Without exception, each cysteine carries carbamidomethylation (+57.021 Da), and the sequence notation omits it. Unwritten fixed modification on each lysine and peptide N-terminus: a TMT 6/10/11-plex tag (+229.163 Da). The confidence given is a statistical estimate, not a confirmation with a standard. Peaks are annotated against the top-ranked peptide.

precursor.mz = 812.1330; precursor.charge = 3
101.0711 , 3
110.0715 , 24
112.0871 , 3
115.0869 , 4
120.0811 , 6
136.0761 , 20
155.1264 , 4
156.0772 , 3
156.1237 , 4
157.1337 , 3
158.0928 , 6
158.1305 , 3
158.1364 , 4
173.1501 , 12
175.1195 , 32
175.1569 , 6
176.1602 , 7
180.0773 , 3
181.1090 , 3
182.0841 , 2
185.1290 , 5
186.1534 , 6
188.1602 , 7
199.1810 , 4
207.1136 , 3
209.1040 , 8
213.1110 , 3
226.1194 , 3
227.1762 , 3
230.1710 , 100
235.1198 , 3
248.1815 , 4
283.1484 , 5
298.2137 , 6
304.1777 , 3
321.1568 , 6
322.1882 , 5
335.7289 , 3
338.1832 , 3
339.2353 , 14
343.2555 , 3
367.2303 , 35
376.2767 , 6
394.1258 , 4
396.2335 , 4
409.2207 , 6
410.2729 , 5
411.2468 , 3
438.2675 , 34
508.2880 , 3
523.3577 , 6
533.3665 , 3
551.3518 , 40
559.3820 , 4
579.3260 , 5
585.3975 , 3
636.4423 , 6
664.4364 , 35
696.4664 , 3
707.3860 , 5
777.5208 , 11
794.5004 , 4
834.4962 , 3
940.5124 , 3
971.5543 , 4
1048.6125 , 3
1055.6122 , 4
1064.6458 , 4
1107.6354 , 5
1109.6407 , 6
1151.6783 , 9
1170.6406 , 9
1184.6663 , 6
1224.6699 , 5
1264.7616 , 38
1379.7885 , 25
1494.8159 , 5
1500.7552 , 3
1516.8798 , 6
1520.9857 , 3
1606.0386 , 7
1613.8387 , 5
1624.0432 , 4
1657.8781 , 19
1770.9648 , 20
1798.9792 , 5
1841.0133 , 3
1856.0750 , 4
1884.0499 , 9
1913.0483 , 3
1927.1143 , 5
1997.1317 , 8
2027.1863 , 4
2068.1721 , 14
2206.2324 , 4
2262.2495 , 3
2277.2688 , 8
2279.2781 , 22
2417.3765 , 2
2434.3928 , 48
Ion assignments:
ion	m/z
y1 +R	175.1195
y2 +Y	338.1832
y3 +A	409.2207
y4 +V	508.2880
y5 +A	579.3260
y6 +Q	707.3860
y7 +K	1064.6458
y8 +S	1151.6783
y9 +L	1264.7616
y10 +D	1379.7885
y11 +D	1494.8159
y12 +Y	1657.8781
y13 +I	1770.9648
y14 +I	1884.0499
y15 +L	1997.1317
y16 +A	2068.1721
b1 +H	367.2303
b2 +A	438.2675
b3 +L	551.3518
b4 +I	664.4364
b5 +I	777.5208
b7 +YD	1055.6122
b8 +D	1170.6406
b12	1856.0750
b13 +A	1927.1143
y1-NH3	158.0928
y2-NH3	321.1568
a1	339.2353
a2	410.2729
a3	523.3577
a4	636.4423
precursor	2434.3928
internal AL-CO	157.1337
internal AL	185.1290
internal LI-CO	199.1810
internal LI	227.1762
internal ALI	298.2137
internal YDD	394.1258
Imm-Q	101.0711
Imm-H	110.0715
Imm-R-NH3	112.0871
Imm-Y	136.0761
tag ion	230.1710
Assignment: HALIIYDDLSKQAVAYR
Estimated probability: 0.99
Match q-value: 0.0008
Organism: Homo sapiens
Precursor neutral mass: 2433.377 Da

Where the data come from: Organism of origin: Homo sapiens. The proteins underwent trypsin digestion. The peptides were measured on Q Exactive HF-X. These are deconvoluted peaks, so an ion of higher charge, the precursor included, can appear at its 1+ m/z.